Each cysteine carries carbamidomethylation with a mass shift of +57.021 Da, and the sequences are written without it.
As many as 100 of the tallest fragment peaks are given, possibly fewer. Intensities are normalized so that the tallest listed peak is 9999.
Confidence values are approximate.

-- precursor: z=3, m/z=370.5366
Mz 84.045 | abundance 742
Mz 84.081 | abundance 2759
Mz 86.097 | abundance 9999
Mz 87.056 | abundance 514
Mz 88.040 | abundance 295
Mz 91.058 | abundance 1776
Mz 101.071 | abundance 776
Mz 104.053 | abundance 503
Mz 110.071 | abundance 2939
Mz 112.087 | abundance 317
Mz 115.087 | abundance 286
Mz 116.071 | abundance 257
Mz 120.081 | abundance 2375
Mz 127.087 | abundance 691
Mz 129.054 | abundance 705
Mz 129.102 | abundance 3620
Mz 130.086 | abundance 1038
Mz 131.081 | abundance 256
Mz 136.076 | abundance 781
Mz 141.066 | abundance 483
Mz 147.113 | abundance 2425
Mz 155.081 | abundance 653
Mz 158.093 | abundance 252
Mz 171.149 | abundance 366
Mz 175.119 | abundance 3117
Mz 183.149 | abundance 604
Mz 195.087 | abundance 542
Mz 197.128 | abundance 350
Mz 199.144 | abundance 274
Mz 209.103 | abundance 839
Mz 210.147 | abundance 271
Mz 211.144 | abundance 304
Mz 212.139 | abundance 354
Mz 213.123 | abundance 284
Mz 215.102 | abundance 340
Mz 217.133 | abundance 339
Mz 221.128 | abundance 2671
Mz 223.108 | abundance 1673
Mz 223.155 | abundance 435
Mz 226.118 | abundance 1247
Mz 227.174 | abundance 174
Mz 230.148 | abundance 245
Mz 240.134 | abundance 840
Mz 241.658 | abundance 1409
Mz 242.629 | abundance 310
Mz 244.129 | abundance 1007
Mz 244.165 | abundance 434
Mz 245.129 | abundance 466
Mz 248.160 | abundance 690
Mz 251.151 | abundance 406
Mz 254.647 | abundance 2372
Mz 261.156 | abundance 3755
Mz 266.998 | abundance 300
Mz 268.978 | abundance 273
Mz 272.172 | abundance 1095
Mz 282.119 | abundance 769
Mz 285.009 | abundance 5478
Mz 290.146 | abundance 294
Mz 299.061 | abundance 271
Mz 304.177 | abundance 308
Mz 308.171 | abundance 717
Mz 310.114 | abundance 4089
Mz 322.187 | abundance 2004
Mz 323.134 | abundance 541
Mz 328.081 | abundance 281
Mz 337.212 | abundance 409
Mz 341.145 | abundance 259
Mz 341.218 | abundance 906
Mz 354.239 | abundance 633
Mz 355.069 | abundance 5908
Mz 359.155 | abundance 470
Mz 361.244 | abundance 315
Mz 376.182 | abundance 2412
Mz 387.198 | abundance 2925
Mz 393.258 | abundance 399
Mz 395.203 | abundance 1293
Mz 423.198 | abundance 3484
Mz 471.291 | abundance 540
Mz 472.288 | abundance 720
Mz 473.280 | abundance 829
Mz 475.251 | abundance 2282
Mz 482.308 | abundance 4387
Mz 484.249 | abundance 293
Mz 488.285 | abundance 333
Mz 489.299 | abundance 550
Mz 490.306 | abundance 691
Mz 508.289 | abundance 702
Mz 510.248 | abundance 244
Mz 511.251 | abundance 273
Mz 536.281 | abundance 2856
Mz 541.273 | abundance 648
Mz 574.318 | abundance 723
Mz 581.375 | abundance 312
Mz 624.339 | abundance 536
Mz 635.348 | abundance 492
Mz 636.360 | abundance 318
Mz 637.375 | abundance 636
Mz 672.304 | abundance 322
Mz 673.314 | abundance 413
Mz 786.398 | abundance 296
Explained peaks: 84.08 = immonium K-NH3, 86.10 = immonium L/I, 87.06 = immonium N, 88.04 = a1, 110.07 = immonium H, 129.10 = y1-H2O, 130.09 = y1-NH3, 131.08 = y2++, 147.11 = y1, 244.13 = y2-NH3, 261.16 = y2, 282.12 = a3, 308.17 = internal GHI, 310.11 = b3, 359.16 = y3-NH3, 376.18 = y3, 395.20 = a4, 423.20 = b4, 475.25 = y4, 508.29 = a5, 536.28 = b5, 574.32 = y5, 635.35 = b6
Top candidate: N[+0.9840]GHIIVVDNK
P(correct): 98%
Other possibilities: none found
PTMs: deamidation on N1
Monoisotopic mass: 1108.5877 Da
Precursor mass error: +0.3 ppm
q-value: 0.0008
Precursor neutral mass: 1108.588 Da
Residues whose order the peaks leave open: N1-H3

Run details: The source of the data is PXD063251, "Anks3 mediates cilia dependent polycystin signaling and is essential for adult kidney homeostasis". Sample from Mus musculus. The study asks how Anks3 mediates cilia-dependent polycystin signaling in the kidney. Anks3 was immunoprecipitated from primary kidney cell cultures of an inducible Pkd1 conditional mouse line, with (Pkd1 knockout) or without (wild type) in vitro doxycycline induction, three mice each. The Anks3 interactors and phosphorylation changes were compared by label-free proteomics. Digestion protease: trypsin. The measurements were made on Q Exactive Plus.